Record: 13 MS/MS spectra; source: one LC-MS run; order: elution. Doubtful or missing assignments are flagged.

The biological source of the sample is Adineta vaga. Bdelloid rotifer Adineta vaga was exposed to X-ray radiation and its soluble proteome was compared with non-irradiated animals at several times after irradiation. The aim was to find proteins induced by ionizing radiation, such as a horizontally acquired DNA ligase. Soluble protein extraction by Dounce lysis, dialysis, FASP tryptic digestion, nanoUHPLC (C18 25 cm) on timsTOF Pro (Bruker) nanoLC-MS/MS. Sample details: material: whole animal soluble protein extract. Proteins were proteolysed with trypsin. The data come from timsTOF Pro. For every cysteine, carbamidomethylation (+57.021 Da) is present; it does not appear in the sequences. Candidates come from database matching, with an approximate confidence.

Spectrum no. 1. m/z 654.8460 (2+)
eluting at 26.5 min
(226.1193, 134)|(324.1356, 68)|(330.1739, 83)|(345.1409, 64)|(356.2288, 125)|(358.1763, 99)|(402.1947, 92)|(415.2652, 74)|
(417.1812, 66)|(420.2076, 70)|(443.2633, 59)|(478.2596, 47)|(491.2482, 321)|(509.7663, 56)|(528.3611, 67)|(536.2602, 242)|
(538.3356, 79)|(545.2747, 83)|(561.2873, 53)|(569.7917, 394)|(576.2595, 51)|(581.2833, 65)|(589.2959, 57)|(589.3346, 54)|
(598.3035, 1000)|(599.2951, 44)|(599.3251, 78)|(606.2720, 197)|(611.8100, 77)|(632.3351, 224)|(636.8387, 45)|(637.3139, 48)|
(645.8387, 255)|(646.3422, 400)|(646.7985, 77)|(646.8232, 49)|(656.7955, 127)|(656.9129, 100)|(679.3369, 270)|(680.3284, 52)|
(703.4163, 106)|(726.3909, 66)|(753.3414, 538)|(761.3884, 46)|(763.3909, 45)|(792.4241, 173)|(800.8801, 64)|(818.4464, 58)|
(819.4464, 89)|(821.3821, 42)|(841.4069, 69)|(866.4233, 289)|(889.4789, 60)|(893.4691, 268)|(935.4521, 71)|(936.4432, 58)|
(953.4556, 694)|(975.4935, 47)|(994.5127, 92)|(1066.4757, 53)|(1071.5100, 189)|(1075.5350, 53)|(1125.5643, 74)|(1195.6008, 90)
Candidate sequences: no peptide assigned

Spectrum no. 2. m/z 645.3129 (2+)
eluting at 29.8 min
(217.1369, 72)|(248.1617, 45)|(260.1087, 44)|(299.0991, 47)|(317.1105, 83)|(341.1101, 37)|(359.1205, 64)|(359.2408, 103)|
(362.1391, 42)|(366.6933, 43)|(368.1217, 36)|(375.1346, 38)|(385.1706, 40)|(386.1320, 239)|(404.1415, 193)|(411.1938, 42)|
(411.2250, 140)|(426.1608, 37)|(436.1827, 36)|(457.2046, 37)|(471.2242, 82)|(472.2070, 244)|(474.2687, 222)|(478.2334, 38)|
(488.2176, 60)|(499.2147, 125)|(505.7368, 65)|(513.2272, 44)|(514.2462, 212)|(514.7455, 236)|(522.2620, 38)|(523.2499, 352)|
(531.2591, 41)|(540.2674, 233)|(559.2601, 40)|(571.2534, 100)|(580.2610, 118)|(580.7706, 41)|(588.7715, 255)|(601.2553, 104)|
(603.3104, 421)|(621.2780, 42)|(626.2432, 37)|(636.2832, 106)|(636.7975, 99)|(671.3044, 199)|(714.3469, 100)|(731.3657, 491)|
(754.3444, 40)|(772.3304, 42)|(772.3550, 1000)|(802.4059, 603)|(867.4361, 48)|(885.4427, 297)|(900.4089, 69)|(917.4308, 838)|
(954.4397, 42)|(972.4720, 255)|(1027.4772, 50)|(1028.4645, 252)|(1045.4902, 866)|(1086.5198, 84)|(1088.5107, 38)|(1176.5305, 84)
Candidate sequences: no reliable match

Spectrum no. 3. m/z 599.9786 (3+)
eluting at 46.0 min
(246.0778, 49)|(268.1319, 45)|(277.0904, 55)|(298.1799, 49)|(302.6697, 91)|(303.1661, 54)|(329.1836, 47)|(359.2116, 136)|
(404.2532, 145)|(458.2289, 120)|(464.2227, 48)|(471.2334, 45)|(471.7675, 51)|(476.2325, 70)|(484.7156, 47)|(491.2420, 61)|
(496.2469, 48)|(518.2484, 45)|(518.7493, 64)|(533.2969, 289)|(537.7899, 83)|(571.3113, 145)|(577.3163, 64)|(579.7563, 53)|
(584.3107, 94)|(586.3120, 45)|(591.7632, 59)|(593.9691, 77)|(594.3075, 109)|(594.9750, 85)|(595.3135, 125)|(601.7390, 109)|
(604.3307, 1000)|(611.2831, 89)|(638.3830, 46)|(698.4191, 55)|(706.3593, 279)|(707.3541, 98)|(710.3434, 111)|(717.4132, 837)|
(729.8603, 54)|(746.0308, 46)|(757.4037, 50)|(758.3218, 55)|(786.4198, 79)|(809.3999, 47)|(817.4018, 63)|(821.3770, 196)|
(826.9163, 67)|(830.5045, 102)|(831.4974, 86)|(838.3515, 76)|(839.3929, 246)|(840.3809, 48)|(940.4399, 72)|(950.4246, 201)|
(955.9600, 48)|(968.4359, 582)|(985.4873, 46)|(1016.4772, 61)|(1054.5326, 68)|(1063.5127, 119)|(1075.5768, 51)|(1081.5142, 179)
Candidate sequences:
1. (pyro)-EVDRLEDELLAEKEK, 0.55
Annotated peaks:
mz,ion
302.6697,y5(2+)
329.1836,internal-AEK
359.2116,y6(2+)
404.2532,y3
458.2289,internal-AEKE
464.2227,b4-H2O
471.7675,y8-NH3(2+)
484.7156,b8(2+)
533.2969,y4
537.7899,y9(2+)
577.3163,b5-H2O
586.3120,y5-H2O
593.9691,prec-H2O(3+)
594.3075,prec-NH3(3+)
595.3135,b5
604.3307,y5
706.3593,b6-H2O
717.4132,y6
817.4018,b14-H2O(2+)
821.3770,b7-H2O
830.5045,y7
839.3929,b7
940.4399,a8
950.4246,b8-H2O
968.4359,b8
1063.5127,b9-H2O
1081.5142,b9

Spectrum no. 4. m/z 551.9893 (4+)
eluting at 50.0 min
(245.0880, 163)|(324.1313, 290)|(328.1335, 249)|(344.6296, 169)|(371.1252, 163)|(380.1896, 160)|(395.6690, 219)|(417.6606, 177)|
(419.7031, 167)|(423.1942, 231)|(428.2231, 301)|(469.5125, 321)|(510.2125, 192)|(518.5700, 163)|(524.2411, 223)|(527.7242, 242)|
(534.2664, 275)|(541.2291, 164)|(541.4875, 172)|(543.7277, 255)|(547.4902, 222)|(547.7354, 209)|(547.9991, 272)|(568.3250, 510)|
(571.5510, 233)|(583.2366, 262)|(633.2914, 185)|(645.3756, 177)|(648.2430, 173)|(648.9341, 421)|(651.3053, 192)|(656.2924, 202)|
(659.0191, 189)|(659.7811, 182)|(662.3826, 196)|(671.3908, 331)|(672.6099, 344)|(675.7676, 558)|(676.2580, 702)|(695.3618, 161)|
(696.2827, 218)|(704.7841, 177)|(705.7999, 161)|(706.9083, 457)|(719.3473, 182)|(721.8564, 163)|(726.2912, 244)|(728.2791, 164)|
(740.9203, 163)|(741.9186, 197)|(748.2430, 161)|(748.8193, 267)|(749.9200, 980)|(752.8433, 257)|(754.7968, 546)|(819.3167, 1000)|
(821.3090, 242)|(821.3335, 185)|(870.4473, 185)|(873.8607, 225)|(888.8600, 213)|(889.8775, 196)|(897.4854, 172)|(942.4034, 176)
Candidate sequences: no reliable match

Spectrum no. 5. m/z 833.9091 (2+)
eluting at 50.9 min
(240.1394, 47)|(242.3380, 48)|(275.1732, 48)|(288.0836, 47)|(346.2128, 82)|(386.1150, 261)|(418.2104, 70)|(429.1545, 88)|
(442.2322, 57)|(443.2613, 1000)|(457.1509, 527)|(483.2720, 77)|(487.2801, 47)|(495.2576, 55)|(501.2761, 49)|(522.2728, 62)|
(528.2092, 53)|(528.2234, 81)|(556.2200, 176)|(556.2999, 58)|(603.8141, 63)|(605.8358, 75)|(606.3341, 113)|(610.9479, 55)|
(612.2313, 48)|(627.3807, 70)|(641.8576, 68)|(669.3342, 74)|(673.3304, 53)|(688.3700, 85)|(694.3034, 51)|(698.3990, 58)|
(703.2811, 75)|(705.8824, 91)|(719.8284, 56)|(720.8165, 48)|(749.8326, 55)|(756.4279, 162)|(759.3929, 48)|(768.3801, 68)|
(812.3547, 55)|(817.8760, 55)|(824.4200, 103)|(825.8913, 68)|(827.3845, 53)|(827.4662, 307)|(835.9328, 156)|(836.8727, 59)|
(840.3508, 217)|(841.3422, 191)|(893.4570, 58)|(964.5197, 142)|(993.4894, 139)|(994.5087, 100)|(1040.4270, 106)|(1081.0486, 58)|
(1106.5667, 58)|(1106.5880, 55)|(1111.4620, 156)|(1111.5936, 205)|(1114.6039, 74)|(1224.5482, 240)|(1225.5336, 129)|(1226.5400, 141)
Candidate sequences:
1. CN(-nh3)QAVFHAEAIPAAGK, 0.45
2. CNQ(-nh3)AVFHAEAIPAAGK, 0.30
These differ only in where the modification sits.
Annotated peaks (top candidate):
mz,ion
275.1732,y3
346.2128,y4
386.1150,b3
429.1545,a4
443.2613,y5
457.1509,b4
528.2234,a5
556.2200,b5
556.2999,y11(2+)
605.8358,y12(2+)
606.3341,y12(2+) M+1
627.3807,y7
703.2811,b6
756.4279,y8
812.3547,a7
827.4662,y9
840.3508,b7
964.5197,y10
1040.4270,b9
1111.4620,b10
1111.5936,y11
1224.5482,b11

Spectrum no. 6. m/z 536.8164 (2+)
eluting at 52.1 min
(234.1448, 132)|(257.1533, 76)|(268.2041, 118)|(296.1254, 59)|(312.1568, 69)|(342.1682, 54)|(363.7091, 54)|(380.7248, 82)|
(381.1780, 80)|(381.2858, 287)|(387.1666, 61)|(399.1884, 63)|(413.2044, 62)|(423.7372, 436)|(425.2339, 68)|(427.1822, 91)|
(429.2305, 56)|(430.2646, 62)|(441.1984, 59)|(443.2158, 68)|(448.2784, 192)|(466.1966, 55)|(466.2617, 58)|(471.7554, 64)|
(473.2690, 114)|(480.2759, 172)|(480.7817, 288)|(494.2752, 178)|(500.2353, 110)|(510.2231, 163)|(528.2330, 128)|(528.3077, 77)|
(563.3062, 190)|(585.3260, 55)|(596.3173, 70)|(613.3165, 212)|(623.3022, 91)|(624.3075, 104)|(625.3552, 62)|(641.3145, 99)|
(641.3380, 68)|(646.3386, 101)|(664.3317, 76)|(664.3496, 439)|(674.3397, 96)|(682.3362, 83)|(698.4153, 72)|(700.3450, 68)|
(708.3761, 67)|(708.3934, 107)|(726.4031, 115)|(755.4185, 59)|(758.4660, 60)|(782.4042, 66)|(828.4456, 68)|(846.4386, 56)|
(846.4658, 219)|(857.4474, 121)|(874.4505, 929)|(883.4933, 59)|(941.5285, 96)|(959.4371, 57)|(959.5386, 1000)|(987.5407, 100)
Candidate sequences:
1. ILS(-h2o)LTDTLSK, 0.85
Annotated peaks:
mz,ion
234.1448,y2
268.2041,a3
399.1884,internal-S(-h2o)LTD
423.7372,y8(2+)
430.2646,y4-H2O
448.2784,y4
471.7554,y9-NH3(2+)
480.2759,y9(2+)
528.3077,prec-NH3(2+)
563.3062,y5
625.3552,b6
646.3386,y6-H2O
664.3496,y6
708.3934,b7-H2O
726.4031,b7
828.4456,y8-H2O
846.4658,y8
941.5285,y9-H2O
959.5386,y9

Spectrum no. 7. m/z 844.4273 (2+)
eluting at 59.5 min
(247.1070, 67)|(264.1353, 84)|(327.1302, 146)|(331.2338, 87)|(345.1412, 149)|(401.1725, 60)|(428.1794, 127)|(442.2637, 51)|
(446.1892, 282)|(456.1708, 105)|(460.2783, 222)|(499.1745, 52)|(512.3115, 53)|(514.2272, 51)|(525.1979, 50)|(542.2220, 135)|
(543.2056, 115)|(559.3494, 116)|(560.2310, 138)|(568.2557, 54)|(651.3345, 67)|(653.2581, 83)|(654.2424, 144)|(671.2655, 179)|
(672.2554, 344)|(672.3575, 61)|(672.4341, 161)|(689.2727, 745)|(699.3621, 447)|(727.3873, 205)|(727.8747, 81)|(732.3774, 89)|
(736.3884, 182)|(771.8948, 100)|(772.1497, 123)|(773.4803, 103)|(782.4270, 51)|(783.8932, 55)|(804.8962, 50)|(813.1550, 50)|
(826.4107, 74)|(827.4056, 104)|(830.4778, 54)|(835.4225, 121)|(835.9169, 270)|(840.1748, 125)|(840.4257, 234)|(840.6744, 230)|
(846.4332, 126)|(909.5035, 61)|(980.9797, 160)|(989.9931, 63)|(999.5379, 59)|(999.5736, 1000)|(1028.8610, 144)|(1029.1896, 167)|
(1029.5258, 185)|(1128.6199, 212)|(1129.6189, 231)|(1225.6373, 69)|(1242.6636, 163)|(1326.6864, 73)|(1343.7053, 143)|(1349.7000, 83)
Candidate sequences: unidentified

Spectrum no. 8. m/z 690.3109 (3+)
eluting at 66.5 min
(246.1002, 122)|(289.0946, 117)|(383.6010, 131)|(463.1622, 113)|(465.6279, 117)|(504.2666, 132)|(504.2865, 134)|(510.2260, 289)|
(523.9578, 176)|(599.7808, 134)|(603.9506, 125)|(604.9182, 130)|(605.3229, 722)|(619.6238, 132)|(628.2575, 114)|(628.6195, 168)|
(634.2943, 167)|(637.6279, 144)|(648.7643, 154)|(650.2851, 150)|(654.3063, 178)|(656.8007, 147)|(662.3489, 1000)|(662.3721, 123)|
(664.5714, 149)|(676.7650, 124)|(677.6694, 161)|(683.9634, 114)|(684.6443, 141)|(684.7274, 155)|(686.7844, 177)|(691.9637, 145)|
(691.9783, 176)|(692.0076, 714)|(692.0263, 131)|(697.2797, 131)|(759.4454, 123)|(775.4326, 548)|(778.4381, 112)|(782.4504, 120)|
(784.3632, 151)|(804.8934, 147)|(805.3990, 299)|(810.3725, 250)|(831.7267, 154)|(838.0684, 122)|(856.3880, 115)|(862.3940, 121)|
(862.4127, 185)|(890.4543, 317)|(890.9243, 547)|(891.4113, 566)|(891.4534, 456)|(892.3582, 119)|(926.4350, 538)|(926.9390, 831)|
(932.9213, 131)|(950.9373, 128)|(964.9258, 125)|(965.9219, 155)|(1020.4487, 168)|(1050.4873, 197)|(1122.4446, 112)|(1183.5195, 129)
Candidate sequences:
1. GCAGDKPWFCDLGSE(me)LSR, 0.75
2. GCAGDKPWFCDLGSELSR(me), 0.05
These differ only in where the modification sits.
Annotated peaks (top candidate):
mz,ion
289.0946,b3
510.2260,b9(2+)
605.3229,y5
662.3489,y6
684.6443,prec-NH3(3+)
775.4326,y7
804.8934,y13(2+)
862.4127,y14(2+)
890.4543,y8
890.9243,y15(2+)
926.4350,y16(2+)
926.9390,y16(2+) M+1
1050.4873,y9

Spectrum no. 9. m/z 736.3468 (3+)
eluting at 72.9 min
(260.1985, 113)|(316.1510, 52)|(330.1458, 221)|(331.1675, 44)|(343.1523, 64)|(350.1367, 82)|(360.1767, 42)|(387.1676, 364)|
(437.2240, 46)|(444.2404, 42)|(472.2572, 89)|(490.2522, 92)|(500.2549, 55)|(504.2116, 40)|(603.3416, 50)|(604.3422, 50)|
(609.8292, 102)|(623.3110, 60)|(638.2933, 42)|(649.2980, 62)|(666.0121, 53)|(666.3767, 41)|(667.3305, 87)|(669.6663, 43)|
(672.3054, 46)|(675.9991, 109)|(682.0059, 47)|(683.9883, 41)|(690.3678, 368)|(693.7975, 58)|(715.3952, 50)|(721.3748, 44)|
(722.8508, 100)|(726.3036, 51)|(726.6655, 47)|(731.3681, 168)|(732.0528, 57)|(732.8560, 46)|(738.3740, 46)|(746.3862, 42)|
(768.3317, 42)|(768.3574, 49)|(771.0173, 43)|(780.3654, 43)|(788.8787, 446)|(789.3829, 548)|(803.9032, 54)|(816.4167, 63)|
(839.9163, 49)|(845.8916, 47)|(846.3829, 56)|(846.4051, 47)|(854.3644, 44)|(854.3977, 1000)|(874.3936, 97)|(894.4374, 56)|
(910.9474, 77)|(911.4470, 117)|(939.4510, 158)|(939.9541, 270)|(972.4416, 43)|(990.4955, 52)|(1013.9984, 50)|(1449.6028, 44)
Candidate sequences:
1. (pyro)-EAFGLMDQDRDGSISLDDLK, 0.75
Annotated peaks:
mz,ion
260.1985,y2
316.1510,internal-SLD
330.1458,b3
387.1676,b4
472.2572,a5
490.2522,y4
500.2549,b5
603.3416,y5
609.8292,y11(2+)
667.3305,y12(2+)
690.3678,y6
693.7975,b13-H2O(2+)
722.8508,y13-NH3(2+)
731.3681,y13(2+)
780.3654,y14-NH3(2+)
788.8787,y14(2+)
789.3829,y14(2+) M+1
845.8916,y15-NH3(2+)
846.3829,a8
854.3977,y15(2+)
874.3936,b8
910.9474,y16(2+)
911.4470,y16(2+) M+1
939.4510,y17(2+)
939.9541,y17(2+) M+1

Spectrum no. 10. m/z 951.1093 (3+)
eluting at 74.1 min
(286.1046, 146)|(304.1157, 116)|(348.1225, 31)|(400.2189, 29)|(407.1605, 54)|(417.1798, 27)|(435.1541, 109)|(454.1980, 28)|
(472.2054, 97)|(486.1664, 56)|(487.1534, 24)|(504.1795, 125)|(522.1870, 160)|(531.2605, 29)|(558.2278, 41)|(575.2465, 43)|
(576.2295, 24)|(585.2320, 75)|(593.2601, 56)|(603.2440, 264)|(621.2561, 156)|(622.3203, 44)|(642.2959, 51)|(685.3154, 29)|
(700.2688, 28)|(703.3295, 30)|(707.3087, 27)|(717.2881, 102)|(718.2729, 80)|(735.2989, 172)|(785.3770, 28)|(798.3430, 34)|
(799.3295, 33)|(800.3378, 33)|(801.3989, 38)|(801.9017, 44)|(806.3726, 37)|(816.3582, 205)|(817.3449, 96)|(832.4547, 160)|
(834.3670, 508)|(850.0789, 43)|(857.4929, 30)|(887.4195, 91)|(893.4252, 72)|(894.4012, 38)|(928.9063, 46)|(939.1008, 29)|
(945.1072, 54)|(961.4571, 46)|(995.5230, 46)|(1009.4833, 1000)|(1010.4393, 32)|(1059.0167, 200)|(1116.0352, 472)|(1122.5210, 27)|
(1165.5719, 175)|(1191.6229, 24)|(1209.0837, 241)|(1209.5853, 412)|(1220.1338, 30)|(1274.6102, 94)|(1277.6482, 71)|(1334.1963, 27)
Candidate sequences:
1. SSEMSVNVPFGDGEYKEHPIPEQFK, 0.40
Annotated peaks:
mz,ion
286.1046,b3-H2O
304.1157,b3
348.1225,internal-SEM
400.2189,internal-SVNV
407.1605,a4
435.1541,b4
504.1795,b5-H2O
522.1870,b5
593.2601,a6
603.2440,b6-H2O
621.2561,b6
717.2881,b7-H2O
718.2729,b7-NH3
735.2989,b7
801.3989,y13(2+)
801.9017,y13(2+) M+1
806.3726,a8
816.3582,b8-H2O
817.3449,b8-NH3
834.3670,b8
850.0789,y22(3+)
887.4195,y15(2+)
928.9063,b17(2+)
945.1072,prec-H2O(3+)
995.5230,y8
1009.4833,y17(2+)
1059.0167,y18(2+)
1116.0352,y19(2+)
1165.5719,y20(2+)
1209.0837,y21(2+)
1209.5853,y21(2+) M+1
1274.6102,y22(2+)

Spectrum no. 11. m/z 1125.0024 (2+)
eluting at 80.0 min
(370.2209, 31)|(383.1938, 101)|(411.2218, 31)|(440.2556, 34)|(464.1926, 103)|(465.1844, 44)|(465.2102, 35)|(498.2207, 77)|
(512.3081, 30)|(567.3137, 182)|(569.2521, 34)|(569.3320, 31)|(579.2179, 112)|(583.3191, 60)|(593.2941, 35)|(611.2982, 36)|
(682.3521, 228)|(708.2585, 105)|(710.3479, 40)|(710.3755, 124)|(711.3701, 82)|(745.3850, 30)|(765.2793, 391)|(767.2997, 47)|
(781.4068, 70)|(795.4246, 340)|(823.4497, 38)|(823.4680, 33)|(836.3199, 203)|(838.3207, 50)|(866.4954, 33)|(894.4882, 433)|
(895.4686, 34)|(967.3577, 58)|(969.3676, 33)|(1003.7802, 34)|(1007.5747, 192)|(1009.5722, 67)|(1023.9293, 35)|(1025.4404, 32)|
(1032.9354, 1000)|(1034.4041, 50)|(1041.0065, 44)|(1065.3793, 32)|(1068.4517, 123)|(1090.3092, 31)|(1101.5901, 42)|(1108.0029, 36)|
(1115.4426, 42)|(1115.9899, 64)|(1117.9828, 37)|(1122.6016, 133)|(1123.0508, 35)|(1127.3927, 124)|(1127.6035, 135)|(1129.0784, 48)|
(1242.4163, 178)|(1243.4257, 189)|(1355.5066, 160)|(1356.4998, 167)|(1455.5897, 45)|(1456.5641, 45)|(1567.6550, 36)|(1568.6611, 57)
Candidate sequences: unknown

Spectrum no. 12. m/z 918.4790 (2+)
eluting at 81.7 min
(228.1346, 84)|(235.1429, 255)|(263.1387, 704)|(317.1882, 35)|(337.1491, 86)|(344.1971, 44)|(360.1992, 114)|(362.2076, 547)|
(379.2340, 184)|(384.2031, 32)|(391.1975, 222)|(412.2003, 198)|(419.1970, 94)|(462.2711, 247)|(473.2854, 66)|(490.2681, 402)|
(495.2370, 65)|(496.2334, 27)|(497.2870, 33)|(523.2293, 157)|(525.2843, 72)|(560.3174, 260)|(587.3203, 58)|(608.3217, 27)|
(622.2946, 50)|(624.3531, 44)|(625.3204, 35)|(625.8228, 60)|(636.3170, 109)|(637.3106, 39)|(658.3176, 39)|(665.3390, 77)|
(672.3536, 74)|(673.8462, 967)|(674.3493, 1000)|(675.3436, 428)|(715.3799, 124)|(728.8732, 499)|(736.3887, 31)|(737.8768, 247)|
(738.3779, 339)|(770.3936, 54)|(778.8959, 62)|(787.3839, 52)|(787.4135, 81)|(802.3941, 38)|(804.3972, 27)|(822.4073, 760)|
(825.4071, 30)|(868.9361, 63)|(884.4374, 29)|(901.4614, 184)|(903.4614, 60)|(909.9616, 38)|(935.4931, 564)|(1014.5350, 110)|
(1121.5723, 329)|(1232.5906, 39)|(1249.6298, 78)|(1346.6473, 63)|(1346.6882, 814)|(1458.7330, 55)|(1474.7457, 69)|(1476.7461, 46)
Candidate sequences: no confident match

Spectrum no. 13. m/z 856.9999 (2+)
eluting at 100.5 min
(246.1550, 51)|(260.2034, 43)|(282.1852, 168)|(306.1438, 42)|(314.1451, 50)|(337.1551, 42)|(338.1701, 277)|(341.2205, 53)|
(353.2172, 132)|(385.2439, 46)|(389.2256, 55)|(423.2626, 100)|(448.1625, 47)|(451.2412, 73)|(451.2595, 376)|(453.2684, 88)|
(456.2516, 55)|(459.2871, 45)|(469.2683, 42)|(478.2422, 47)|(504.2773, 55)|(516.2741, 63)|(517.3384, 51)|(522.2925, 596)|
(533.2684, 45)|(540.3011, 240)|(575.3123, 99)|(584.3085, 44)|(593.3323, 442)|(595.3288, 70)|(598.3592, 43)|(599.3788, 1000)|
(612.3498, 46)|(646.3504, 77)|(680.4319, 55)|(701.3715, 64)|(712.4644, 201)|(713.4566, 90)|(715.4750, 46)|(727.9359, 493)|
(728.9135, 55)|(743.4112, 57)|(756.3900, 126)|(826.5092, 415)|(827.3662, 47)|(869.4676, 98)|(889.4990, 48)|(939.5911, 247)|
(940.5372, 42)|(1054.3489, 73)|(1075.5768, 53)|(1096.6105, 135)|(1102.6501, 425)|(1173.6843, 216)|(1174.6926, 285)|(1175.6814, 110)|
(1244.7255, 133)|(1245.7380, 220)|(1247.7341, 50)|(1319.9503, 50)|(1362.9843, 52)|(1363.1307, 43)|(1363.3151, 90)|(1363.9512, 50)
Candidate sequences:
1. GLSPIAAYLNIPEIIK with an M+1 precursor, 0.99
Annotated peaks:
mz,ion
306.1438,internal-AAY
341.2205,internal-LNI
353.2172,internal-PIAA
453.2684,internal-IPEI
599.3788,y5
712.4644,y6
727.9359,y13(2+)
826.5092,y7
939.5911,y8
1096.6105,b11-NH3
1102.6501,y9
1173.6843,y10
1174.6926,y10 M+1
1244.7255,y11
1245.7380,y11 M+1